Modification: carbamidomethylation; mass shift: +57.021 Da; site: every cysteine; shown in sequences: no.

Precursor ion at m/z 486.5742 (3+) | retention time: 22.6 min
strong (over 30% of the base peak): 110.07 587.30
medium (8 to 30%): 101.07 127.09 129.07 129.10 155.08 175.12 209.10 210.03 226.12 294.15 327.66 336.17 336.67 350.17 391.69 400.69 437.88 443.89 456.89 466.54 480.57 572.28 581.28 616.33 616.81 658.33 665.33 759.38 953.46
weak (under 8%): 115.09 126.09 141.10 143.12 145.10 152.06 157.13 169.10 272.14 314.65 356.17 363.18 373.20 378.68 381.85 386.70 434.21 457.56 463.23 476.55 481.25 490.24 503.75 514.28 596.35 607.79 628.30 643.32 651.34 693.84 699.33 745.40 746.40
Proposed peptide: AGPAHAGHTAPMRPS - very high, 99%
PTMs: none | Formula: C61H96N22O18S | Theoretical neutral mass: 1456.6994 Da | Error: +1.0 ppm | Matched intensity: 61% | From protein: Tensin-1 (TNS1, Q9HBL0) | Residues: 692-706 | Organism: Homo sapiens
Identified fragments:
a2 101.07
imm(H) 110.07
int(GP-CO) 127.09
b2 129.07
int(PA-CO) 141.10
int(GP) 155.08
int(PA) 169.10
int(AH) 209.10
b3 226.12
y5++ 294.15
b8++ 350.17
int(GPAH) 363.18
b9-H2O++ 391.69
b9++ 400.69
b5 434.21
y13+++ 443.89
precursor-H2O+++ 480.57
y4 490.24
y10-H2O++ 503.75
y11-H2O++ 572.28
y11++ 581.28
y5 587.30
y12-H2O++ 607.79
y12++ 616.81
y6 658.33
y13++ 665.33
y14++ 693.84
b8 699.33
y7 759.38
y9 953.46

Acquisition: Sample: Homo sapiens. Experimental condition: material: lung tissue; clinical group: lung adenocarcinoma tumor; method: nanoLC-MS/MS, Q Exactive Plus, data-dependent, label-free. Fragmentation used: HCD.